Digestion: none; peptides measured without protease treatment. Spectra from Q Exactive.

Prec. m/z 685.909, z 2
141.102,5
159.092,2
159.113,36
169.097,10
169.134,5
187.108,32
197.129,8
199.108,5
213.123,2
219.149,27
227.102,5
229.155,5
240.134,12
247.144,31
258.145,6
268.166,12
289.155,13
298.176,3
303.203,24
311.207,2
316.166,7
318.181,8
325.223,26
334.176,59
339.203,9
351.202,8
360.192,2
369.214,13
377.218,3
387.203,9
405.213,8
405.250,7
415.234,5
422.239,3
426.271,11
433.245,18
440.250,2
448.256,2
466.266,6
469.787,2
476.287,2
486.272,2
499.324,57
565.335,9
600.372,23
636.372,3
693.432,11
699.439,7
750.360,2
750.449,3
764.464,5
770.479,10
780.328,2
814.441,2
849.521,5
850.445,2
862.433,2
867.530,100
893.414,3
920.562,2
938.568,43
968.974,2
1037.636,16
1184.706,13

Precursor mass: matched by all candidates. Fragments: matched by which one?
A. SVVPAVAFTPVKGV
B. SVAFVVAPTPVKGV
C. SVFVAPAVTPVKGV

SVFVAPAVTPVKGV, listed as C. A count of matched b and y ions gives 5 for A, 8 for B and 13 for C.

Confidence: 99%
Peak annotations: y9 (867.530), b3 (334.176), y5 (499.324), y10 (938.568), a2 (159.113), b2 (187.108), int VF (247.144), int VF-CO (219.149), int PVK (325.223), y3 (303.203), y6 (600.372), b4 (433.245), y11 (1037.636), int PAVT (369.214), y12 (1184.706), int APA (240.134), int VAP (268.166), int TPVK (426.271), b2-H2O (169.097), y8 (770.479), int VAPA (339.203), int PAVTPV (565.335), int PV (197.129), int FVA (318.181), y7 (699.439), a4 (405.250), b3-H2O (316.166), int PAVTP (466.266), b4-H2O (415.234), int TP (199.108), int PV-CO (169.134), y9-H2O (849.521), int VTP (298.176), y10^2+ (469.787), y10-H2O (920.562), b5-H2O (486.272)